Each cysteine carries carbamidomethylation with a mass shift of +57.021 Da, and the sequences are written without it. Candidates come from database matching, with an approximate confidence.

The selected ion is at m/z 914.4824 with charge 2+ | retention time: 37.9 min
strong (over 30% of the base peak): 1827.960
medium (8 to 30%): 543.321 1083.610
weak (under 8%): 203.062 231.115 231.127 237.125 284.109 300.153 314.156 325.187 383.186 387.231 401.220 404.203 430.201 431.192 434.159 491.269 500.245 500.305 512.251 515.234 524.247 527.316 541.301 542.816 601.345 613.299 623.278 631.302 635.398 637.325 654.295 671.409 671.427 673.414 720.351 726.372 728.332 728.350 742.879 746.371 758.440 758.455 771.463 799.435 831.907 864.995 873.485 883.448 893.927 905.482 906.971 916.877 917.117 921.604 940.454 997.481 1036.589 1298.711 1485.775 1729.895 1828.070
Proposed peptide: VMLGETNPIDSKPGTIR (secure)
Modifications: none; Elemental formula: C78H134N22O26S; Monoisotopic mass: 1826.9560 Da; Matched intensity: 68%; Precursor neutral mass: 1826.950 Da; Residues the ladder does not order: V1-M2, P8-I9, P13-G14, T15-R17
Fragment assignments: y5 at 543.321; y6 at 671.427; y7 at 758.455; y8 at 873.485; y10 at 1083.610; y12 at 1298.711; y14(2+) at 742.879; y15(2+) at 799.435; b2 at 231.115; b4 at 401.220; b6 at 631.302; b14(2+) at 720.351; b5-H2O at 512.251; b6-H2O at 613.299; b7-NH3 at 728.332; precursor-H2O(2+) at 905.482; precursor at 1827.960; internal-LGE at 300.153; internal-NPI at 325.187; internal-MLGE at 431.192

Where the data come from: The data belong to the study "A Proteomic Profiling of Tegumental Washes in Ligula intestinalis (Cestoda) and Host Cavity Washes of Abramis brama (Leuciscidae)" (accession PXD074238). Sample details: extract: PBS wash with protease inhibitors. The proteins underwent trypsin digestion. Instrument used: timsTOF Pro.